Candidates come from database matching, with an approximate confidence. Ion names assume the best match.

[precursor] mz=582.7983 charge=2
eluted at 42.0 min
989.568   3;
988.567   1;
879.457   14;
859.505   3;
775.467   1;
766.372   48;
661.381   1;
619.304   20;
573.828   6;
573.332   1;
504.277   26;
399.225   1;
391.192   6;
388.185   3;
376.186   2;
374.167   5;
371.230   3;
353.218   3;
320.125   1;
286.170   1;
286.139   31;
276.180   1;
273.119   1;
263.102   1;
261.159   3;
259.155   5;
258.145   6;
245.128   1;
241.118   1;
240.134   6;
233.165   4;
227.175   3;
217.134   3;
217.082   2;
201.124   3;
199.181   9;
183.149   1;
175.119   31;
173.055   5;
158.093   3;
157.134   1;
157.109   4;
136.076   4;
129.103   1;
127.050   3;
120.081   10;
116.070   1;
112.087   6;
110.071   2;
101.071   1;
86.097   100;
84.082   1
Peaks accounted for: immonium L/I 86.097; y6 766.372; y1 175.119; b3 286.139; y4 504.277; y5 619.304; y7 879.457; immonium F 120.081; internal LL-CO 199.181; y3 391.192; a3 258.145; immonium R-NH3 112.087; y3-NH3 374.167; b2 173.055; internal LF-CO 233.165; y1-H2O 157.109; internal LL 227.175; y1-NH3 158.093; a4 371.230; internal IS 201.124; internal LF 261.159; internal LFD 376.186; internal SE 217.082; internal FD 263.102; b4 399.225
Best match: GDLLFDISER
How sure: very strong
Intensity explained: 85%
Backbone bonds with an ion: 7 of 9
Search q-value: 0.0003
Measured neutral mass: 1163.582 Da
Order not fixed by the main ion series: G1-D2, S8-E9

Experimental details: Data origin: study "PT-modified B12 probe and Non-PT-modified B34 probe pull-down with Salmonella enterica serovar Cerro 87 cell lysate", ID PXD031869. Species of origin: Salmonella enterica subsp. enterica serovar Cerro. Experimental condition: strain: Cerro 87; material: cell lysate pull-down; medium: LB; treatment: PT-modified DNA probe B12 pull-down. The digest was prepared with trypsin. Instrument: Q Exactive.